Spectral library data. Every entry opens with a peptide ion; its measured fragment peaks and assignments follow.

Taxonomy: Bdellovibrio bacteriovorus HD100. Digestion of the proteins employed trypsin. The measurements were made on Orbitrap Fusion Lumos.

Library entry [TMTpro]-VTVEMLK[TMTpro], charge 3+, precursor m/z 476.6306
217.136 51
225.043 34
226.826 75
230.170 37
233.095 22
233.180 24
239.094 33
282.706 33 y2++
293.697 22
299.060 31
305.214 87 whole tag
369.120 10
376.254 14
376.286 78 a1+
388.288 41
404.282 331 b1+
448.327 31
450.319 46
451.319 999 y1+
461.304 53
487.319 154 b2-H2O+
504.326 13
505.330 400 b2+
560.371 17
563.402 14
564.403 401 y2+
576.409 59 a3+
586.388 82 b3-H2O+
598.388 113
604.404 281 b3+
668.355 14
690.408 30
695.443 112 y3+
705.445 70 a4+
717.402 17
718.404 136
732.440 38
733.440 701 b4+
806.472 27 y4-H2O+
824.485 15 y4+
831.489 15
836.485 25 a5+
864.481 117 b5+
Estimated probability: 99%